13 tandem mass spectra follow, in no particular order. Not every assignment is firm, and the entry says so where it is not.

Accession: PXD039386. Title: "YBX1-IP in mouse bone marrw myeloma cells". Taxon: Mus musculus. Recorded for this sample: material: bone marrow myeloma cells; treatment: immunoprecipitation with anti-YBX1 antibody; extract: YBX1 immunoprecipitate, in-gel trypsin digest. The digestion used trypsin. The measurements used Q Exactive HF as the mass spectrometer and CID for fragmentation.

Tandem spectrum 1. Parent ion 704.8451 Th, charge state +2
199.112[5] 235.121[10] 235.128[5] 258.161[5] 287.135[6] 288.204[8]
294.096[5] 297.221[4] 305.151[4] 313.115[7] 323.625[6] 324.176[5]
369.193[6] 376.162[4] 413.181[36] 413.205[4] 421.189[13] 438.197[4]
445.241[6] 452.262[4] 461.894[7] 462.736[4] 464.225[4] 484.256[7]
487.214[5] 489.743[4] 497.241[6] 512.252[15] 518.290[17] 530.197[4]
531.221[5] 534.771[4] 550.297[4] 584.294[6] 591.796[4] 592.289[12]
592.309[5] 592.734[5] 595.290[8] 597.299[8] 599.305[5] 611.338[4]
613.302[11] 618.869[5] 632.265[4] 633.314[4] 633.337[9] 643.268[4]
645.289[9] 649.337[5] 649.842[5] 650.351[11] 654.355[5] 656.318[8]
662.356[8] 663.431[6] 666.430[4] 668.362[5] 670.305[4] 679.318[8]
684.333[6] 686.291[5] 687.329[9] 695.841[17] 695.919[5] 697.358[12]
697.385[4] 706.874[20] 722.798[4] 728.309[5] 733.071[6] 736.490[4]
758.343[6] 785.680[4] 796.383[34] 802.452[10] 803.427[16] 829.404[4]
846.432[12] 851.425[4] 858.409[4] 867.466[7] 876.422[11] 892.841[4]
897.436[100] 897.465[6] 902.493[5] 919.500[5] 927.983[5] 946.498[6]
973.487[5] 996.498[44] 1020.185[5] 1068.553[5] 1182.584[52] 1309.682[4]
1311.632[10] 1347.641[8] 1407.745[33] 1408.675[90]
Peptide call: PEWVTYDTEIR
How sure: 99%
Modifications: none
Theoretical neutral mass: 1407.6670 Da
Mass error: +6.1 ppm
Bond coverage: 8 of 10
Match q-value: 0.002
From protein: UDP-glucose:glycoprotein glucosyltransferase 1 (Uggt2, E9Q4X2)
What each peak is: a2 (199.112), y2 (288.204), b3 (413.181), a4 (484.256), y8-H2O++ (489.743), b4 (512.252), y4 (518.290), y9++ (591.796), b5-H2O (595.290), b5 (613.302), y5 (633.314), y10++ (656.318), prec-H2O++ (695.841), b6-H2O (758.343), y6 (796.383), y7 (897.436), y8 (996.498), y9 (1182.584), y10 (1311.632), prec (1408.675)

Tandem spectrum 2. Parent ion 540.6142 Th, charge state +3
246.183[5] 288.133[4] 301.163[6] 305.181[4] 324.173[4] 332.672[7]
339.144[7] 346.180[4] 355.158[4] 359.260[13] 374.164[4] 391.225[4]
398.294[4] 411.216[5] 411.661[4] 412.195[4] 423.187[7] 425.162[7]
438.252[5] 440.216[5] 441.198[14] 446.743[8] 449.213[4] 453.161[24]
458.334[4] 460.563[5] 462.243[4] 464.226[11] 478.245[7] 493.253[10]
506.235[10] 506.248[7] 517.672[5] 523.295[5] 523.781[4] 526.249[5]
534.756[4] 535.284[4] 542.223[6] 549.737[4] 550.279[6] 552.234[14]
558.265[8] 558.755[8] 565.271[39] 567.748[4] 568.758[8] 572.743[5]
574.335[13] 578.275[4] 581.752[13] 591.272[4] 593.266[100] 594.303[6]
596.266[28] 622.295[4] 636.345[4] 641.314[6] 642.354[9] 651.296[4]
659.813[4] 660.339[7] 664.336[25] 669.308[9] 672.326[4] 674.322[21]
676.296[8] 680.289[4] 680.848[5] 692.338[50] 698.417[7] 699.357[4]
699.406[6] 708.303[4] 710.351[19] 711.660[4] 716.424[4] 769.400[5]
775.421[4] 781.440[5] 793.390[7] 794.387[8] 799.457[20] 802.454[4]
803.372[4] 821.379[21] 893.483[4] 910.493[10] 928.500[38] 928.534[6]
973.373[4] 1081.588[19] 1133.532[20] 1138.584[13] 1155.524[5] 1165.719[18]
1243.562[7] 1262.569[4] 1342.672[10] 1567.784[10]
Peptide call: SGRYEVEET[Dehydrated]EVVIK
How sure: 40%
Other candidates: SGRYEVEETE[Dehydrated]VVIK (prob. 25%); SGRYEVEE[Dehydrated]TEVVIK (prob. 20%)
The peaks do not settle the modification site.
From protein: Caldesmon 1 (Cald1, E9QA15)
What each peak is (top candidate): b5-H2O++ (288.133), b3 (301.163), y3 (359.260), y7-H2O++ (391.225), int(VEET[Dehydrated]) (441.198), int(RYE) (449.213), y4 (458.334), b4 (464.226), int(GRYE) (506.235), a5 (565.271), b10-H2O++ (572.743), b10++ (581.752), b5 (593.266), y11++ (660.339), a6 (664.336), b6-H2O (674.322), b6 (692.338), y7-H2O (781.440), y7 (799.457), b7-H2O (803.372), b7 (821.379), y8-H2O (910.493), y8 (928.500), y10-H2O (1138.584), b11-H2O (1243.562)

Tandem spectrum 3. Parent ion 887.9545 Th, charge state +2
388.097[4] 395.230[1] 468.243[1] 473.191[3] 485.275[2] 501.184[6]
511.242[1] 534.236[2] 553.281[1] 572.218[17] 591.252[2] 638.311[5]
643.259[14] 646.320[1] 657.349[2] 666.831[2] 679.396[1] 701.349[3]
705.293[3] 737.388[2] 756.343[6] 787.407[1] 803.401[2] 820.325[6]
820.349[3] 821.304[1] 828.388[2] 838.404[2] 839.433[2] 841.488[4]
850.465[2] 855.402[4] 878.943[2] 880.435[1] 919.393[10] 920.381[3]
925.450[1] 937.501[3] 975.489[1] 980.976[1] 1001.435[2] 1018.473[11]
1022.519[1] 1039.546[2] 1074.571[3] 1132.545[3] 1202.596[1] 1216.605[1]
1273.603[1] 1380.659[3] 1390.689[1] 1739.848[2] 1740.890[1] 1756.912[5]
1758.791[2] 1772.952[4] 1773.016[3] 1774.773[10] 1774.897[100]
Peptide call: IGSQVSEHSIVQDFTK
How sure: 90%
Modifications: none
Theoretical neutral mass: 1773.8897 Da
Mass error: +2.7 ppm
Bond coverage: 7 of 15
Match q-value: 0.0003
From protein: DNA replication licensing factor MCM5 (Mcm5, P49718)
What each peak is: y3 (395.230), b5-NH3 (468.243), b5 (485.275), b10-NH3++ (511.242), y5 (638.311), b7 (701.349), y6 (737.388), b8 (838.404), y7 (850.465), prec-H2O++ (878.943), b9 (925.450), y8 (937.501), y9 (1074.571), y11-NH3 (1273.603), b13 (1380.659), prec (1774.897)

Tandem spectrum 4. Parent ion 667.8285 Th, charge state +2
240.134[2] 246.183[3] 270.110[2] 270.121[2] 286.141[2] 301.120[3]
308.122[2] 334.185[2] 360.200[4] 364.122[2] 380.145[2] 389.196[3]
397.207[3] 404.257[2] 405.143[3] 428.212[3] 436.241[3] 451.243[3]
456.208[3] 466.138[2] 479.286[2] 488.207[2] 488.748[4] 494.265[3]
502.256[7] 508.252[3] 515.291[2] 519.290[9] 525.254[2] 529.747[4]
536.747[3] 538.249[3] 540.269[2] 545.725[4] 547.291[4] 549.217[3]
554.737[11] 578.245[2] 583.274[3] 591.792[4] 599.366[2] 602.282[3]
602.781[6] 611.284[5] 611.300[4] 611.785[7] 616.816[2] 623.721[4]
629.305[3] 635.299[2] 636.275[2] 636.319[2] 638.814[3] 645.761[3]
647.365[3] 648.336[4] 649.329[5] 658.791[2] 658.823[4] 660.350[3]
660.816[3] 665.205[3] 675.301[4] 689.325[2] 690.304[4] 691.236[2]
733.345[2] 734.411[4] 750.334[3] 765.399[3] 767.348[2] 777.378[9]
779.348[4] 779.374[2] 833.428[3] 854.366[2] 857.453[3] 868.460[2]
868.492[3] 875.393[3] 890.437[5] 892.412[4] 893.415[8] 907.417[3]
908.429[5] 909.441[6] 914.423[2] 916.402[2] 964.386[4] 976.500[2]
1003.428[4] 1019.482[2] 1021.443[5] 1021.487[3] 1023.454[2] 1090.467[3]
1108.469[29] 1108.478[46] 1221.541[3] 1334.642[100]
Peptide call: LLSEDEEDTKR
How sure: 99%
Modifications: none
Theoretical neutral mass: 1333.6361 Da
Mass error: +4.7 ppm
Bond coverage: 8 of 10
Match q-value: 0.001
From protein: Eukaryotic translation initiation factor 3 subunit C (Eif3c, Q8R1B4)
What each peak is: y6++ (389.196), y3 (404.257), y4-NH3 (502.256), y4 (519.290), b5-H2O (540.269), y9-H2O++ (545.725), y9++ (554.737), y10-H2O++ (602.282), y10-NH3++ (602.781), y10++ (611.284), y10++ iso1 (611.785), y5 (648.336), prec-H2O++ (658.823), y6 (777.378), y7 (892.412), y8-H2O (1003.428), y8 (1021.443), y9-H2O (1090.467), y9 (1108.478), y10 (1221.541), prec (1334.642)

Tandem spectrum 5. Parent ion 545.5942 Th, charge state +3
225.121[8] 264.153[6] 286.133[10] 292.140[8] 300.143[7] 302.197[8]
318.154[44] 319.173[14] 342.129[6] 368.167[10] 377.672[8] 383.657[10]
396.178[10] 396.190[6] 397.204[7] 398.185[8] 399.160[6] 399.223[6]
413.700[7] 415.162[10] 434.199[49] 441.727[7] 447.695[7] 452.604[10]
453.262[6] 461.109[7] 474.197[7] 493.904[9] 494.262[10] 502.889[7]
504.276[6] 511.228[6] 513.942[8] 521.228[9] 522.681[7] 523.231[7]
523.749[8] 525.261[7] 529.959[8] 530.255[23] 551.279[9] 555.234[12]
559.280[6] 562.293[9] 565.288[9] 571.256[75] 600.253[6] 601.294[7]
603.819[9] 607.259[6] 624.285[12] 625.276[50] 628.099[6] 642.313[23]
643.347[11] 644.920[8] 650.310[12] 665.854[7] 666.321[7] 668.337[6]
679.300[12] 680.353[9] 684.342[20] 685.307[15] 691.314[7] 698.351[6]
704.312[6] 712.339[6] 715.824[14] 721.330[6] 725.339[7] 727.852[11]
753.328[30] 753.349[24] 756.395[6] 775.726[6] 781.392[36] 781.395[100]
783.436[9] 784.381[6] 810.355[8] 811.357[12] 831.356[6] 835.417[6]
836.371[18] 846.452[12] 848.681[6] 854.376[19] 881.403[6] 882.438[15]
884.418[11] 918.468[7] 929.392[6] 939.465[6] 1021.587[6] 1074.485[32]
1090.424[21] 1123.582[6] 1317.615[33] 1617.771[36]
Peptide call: T[Dehydrated]PHYGSQTPLHDGSR
How sure: 85%
Modifications: dehydration on T1
Theoretical neutral mass: 1633.7597 Da
Mass error: +0.6 ppm
Bond coverage: 9 of 14
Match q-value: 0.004
From protein: Transcription elongation factor SPT5 (Supt5h, O55201)
What each peak is: y5++ (286.133), b3-H2O (300.143), b3 (318.154), y3 (319.173), b7-H2O++ (368.167), int(PHY) (398.185), y4 (434.199), y8++ (441.727), b10-H2O++ (523.749), y5 (571.256), b11++ (601.294), b6-H2O (607.259), b6 (625.276), y12-H2O++ (650.310), y6-H2O (666.321), y6 (684.342), a7 (725.339), y13++ (727.852), b7 (753.328), y7 (781.395), b8-H2O (836.371), b8 (854.376), y8 (882.438), y12 (1317.615)

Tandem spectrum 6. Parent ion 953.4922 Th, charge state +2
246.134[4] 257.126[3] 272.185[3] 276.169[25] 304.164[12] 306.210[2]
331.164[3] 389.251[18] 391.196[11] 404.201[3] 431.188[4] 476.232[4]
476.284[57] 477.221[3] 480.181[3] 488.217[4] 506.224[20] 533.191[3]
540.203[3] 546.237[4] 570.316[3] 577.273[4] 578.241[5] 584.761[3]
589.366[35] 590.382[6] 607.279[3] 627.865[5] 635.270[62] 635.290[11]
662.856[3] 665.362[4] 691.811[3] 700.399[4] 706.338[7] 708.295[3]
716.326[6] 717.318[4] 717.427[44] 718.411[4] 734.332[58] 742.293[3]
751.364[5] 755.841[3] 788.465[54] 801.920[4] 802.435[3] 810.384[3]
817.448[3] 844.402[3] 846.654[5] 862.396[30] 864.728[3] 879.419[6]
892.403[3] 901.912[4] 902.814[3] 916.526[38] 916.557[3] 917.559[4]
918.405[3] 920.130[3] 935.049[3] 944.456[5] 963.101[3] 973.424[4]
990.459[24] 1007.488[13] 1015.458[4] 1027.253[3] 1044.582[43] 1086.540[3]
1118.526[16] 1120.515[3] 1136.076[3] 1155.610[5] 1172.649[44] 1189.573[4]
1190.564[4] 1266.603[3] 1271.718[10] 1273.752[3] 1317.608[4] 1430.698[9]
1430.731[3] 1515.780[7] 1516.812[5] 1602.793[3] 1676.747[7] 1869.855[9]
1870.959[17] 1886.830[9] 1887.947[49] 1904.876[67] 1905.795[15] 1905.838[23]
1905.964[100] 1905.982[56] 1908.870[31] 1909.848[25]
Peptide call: [Carbamidomethyl]-VFSDEVQQQAQLSTIR
How sure: 75%
What each peak is: int(QQ) (257.126), a2 (276.169), b2 (304.164), y3 (389.251), b3 (391.196), y4 (476.284), b4-H2O (488.217), b4 (506.224), y5 (589.366), b5 (635.270), y6-NH3 (700.399), a6 (706.338), b6-H2O (716.326), y6 (717.427), b6 (734.332), y7 (788.465), y14++ (801.920), b7 (862.396), y8 (916.526), b8-NH3 (973.424), b8 (990.459), y9 (1044.582), b9 (1118.526), y10-NH3 (1155.610), y10 (1172.649), y11 (1271.718), b11 (1317.608), b12 (1430.698), y13 (1515.780), y14 (1602.793), prec (1905.964)

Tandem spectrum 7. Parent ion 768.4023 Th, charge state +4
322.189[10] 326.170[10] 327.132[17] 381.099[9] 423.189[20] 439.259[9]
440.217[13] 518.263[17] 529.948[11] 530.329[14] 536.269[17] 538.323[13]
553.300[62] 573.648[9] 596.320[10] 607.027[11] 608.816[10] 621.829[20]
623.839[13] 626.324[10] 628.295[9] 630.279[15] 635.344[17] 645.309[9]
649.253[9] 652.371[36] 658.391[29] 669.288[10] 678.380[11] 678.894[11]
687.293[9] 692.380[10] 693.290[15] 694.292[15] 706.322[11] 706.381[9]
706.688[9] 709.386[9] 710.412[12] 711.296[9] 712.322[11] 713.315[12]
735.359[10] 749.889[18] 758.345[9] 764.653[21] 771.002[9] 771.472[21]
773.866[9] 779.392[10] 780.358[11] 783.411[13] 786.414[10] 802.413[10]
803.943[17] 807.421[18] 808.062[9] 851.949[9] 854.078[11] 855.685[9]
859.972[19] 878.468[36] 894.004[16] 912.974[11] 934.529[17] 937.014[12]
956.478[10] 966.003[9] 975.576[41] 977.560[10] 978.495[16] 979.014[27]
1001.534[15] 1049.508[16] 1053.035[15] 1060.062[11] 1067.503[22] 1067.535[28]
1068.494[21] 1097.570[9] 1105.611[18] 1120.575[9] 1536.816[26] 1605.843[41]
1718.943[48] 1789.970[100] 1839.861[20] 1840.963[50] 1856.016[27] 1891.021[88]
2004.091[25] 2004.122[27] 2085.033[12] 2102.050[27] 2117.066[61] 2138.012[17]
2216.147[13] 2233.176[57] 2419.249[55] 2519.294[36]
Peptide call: NPDILVGENDLTALSYLHEPAVLH[Carbamidomethyl]NLR
How sure: 70%
What each peak is: int(PDI) (326.170), b3 (327.132), b4-NH3 (423.189), b4 (440.217), b5-NH3 (536.269), int(PDILV) (538.323), b5 (553.300), y14+++ (573.648), y4 (596.320), y10++ (621.829), b6-NH3 (635.344), b6 (652.371), y11++ (678.380), y5-NH3 (692.380), b7 (709.386), y14++ (859.972), y16-H2O++ (937.014), b10-H2O (1049.508), y18++ (1060.062), b10 (1067.503), y9 (1105.611), y13 (1605.843), y14 (1718.943), y15 (1789.970), y16 (1891.021), y17 (2004.091), y19-NH3 (2216.147), y19 (2233.176), y21 (2419.249)

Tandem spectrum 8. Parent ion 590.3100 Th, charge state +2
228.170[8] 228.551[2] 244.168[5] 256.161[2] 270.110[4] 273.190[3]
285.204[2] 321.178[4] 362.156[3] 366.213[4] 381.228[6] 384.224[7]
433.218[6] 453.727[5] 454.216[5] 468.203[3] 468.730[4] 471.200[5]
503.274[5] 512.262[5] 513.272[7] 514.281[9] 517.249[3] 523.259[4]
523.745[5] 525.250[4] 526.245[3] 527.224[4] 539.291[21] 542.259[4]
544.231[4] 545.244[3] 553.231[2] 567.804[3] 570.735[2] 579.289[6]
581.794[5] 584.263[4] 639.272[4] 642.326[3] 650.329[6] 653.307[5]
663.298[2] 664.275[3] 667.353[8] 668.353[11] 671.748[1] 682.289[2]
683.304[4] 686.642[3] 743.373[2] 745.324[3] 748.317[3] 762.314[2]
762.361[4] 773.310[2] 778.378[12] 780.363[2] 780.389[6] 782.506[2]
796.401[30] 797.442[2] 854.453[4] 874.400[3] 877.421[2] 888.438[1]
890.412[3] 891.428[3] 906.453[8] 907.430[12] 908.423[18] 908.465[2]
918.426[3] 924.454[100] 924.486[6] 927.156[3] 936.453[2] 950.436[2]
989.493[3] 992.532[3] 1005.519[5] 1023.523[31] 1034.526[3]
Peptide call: [Carbamidomethyl]-VVQEQGTHPK
How sure: 85%
Modifications: carbamidomethylation on the N-terminus
Theoretical neutral mass: 1178.6044 Da
Mass error: +0.9 ppm
Bond coverage: 8 of 9
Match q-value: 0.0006
From protein: Myosin-9 (Myh9, Q8VDD5)
What each peak is: a2 (228.170), y2 (244.168), b2 (256.161), b3-H2O (366.213), y3 (381.228), b3 (384.224), y8-H2O++ (453.727), y8-NH3++ (454.216), b8++ (468.730), y9++ (512.262), b4 (513.272), b9++ (517.249), y5 (539.291), prec-NH3++ (581.794), y6-NH3 (650.329), y6 (667.353), y7-H2O (778.378), y7 (796.401), y8-H2O (906.453), y8-NH3 (907.430), b8-H2O (918.426), y8 (924.454), b8 (936.453), y9-H2O (1005.519), y9 (1023.523)

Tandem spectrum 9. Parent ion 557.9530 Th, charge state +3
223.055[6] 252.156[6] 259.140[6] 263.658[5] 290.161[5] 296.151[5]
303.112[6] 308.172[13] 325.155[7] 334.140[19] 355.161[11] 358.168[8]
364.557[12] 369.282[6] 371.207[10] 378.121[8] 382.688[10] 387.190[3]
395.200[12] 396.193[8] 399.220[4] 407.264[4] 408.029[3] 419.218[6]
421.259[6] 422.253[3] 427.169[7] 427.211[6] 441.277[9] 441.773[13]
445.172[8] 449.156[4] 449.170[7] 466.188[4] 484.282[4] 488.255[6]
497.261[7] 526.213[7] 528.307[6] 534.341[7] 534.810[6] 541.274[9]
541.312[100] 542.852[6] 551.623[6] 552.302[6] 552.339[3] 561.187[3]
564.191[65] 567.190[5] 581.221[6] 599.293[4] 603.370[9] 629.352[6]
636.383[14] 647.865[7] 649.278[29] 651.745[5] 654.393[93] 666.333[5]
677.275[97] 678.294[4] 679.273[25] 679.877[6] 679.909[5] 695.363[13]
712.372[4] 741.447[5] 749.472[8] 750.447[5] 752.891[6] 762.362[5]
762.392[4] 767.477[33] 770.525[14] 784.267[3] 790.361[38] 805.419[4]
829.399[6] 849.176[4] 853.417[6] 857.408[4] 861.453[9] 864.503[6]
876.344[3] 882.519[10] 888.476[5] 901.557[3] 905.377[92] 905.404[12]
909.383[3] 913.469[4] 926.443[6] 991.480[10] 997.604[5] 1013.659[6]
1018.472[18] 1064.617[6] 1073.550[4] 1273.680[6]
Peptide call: C[Pyro-carbamidomethyl]PHADILDILGIHSK
How sure: 70%
What each peak is: b2-H2O (223.055), int(GIH) (308.172), y3 (371.207), b3 (378.121), int(LGIH) (421.259), b4 (449.156), y4 (484.282), y5 (541.312), b5 (564.191), y6-H2O (636.383), y12++ (647.865), a6 (649.278), y6 (654.393), b6 (677.275), y7-H2O (749.472), y7-NH3 (750.447), a7 (762.362), y7 (767.477), b7 (790.361), y8-H2O (864.503), y8 (882.519), b8 (905.377), b9 (1018.472)

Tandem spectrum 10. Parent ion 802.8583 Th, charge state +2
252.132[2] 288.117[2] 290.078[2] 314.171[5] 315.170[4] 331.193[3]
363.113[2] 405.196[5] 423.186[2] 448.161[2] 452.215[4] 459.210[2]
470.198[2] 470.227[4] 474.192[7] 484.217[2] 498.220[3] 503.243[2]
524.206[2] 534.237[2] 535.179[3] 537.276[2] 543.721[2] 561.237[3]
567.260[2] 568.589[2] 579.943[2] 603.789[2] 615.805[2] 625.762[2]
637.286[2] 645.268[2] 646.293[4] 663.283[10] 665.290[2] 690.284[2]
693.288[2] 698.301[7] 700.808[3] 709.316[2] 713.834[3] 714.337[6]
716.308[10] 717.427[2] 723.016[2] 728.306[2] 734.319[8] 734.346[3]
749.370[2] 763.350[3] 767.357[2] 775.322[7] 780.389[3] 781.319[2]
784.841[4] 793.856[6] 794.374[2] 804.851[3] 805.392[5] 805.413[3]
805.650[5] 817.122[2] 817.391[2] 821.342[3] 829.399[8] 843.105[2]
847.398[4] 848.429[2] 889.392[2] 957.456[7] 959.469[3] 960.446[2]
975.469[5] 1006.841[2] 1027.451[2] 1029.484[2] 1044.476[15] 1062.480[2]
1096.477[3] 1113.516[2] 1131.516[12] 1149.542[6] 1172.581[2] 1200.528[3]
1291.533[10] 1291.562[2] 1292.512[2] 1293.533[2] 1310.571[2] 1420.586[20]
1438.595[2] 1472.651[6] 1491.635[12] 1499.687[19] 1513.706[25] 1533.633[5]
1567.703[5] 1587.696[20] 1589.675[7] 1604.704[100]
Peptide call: no peptide assigned

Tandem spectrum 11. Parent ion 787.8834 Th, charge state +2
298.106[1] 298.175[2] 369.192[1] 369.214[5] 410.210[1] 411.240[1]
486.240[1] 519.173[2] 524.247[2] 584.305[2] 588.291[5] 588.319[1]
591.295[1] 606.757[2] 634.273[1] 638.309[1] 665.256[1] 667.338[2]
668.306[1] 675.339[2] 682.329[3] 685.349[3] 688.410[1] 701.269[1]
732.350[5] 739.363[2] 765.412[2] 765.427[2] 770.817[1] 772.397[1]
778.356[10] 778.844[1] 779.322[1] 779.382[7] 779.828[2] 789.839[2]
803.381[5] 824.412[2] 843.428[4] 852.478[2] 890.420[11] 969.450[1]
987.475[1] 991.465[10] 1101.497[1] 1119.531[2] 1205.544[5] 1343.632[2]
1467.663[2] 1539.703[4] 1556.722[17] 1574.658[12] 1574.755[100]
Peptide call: PSLASQTSAGSPC[Carbamidomethyl]VGR
How sure: 99%
Modifications: carbamidomethylation on C13
Theoretical neutral mass: 1573.7519 Da
Mass error: +0.2 ppm
Bond coverage: 10 of 15
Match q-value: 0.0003
From protein: Ubiquitin carboxyl-terminal hydrolase 54 (Usp54, Q8BL06)
What each peak is: b3 (298.175), b4 (369.214), b6 (584.305), y5 (588.291), b7-H2O (667.338), b7 (685.349), y7 (732.350), y15++ (739.363), b8 (772.397), prec-NH3++ (779.382), y8 (803.381), b9 (843.428), y9 (890.420), b11-H2O (969.450), b11 (987.475), y10 (991.465), y11-H2O (1101.497), y11 (1119.531), b14 (1343.632), prec (1574.755)

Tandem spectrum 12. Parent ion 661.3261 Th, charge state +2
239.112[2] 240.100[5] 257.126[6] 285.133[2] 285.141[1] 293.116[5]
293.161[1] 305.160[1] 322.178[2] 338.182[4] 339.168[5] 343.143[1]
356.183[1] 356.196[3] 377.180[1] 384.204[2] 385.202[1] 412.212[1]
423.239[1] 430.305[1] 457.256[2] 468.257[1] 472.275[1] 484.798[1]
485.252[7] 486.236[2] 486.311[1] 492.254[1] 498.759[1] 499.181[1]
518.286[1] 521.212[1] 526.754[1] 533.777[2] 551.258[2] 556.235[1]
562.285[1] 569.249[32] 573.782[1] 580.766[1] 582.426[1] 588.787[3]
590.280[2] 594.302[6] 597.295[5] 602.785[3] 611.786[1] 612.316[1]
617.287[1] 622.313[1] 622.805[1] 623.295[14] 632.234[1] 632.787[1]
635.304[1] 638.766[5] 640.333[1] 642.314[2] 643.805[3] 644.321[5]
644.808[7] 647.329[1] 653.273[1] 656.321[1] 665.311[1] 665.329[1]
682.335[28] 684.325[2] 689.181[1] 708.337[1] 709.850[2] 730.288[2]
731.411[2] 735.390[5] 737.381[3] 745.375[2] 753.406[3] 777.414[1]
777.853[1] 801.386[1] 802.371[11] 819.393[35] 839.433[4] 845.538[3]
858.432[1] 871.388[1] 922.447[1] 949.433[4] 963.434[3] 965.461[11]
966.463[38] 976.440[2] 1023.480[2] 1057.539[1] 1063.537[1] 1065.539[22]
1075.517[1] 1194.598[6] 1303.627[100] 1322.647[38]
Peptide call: QQVFHISC[Carbamidomethyl]FR
How sure: 99%
Modifications: carbamidomethylation on C8
Theoretical neutral mass: 1320.6397 Da
Mass error: -1.6 ppm
Bond coverage: 6 of 9
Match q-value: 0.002
From protein: LIM domain and actin-binding protein 1 (Lima1, Q9ERG0)
What each peak is: b2-H2O (239.112), b2-NH3 (240.100), b2 (257.126), int(FH) (285.133), y2-NH3 (305.160), b3-H2O (338.182), b3-NH3 (339.168), b3 (356.196), int(VFH) (384.204), b7-NH3++ (412.212), b4-H2O (485.252), b4-NH3 (486.236), y4 (569.249), y9-NH3++ (588.787), y9++ (597.295), b5-H2O (622.313), b5-NH3 (623.295), y5-NH3 (665.311), y5 (682.335), b6-H2O (735.390), b6 (753.406), y6-H2O (801.386), y6-NH3 (802.371), y6 (819.393), y7-NH3 (949.433), y7 (966.463), y8 (1065.539)

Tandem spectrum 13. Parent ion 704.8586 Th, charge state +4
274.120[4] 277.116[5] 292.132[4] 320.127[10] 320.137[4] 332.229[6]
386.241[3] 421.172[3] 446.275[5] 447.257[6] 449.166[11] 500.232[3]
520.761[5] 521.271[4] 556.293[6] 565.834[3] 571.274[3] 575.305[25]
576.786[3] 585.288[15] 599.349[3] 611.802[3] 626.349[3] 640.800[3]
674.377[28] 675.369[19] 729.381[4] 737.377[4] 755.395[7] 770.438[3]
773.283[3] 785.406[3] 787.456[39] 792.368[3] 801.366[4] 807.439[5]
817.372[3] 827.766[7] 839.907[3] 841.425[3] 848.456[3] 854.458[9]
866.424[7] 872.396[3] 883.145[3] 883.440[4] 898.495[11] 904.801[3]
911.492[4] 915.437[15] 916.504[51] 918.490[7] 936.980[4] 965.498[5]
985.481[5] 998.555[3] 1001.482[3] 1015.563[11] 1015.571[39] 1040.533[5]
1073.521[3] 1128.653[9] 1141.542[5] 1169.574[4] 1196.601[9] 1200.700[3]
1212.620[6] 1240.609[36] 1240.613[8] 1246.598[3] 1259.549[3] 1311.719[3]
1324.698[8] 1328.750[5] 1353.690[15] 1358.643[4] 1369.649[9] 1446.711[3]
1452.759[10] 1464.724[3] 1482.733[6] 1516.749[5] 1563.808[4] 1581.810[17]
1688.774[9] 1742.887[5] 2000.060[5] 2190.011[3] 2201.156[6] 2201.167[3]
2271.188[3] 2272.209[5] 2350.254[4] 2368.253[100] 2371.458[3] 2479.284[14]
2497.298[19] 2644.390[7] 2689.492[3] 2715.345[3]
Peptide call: N[Deamidated]GFEPASLKEEVGEEAIVELVENGKK
How sure: 95%
Modifications: deamidation on N1
Theoretical neutral mass: 2815.4127 Da
Mass error: -2.6 ppm
Bond coverage: 16 of 25
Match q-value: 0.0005
From protein: Myosin-9 (Myh9, Q8VDD5)
What each peak is: int(FE) (277.116), a3 (292.132), b3 (320.127), y3 (332.229), a4 (421.172), y4 (446.275), b4 (449.166), y5 (575.305), int(PASLKE) (626.349), y6 (674.377), y7-NH3 (770.438), y7 (787.456), y15++ (807.439), b8 (817.372), y8-H2O (898.495), y8 (916.504), y9-NH3 (998.555), y9 (1015.571), y10 (1128.653), y12-NH3 (1311.719), y12 (1328.750), b16 (1688.774), y16 (1742.887), y18 (2000.060), y21 (2271.188), y21 iso1 (2272.209), y22-H2O (2350.254), y22 (2368.253), y23-H2O (2479.284), y23 (2497.298), y24 (2644.390)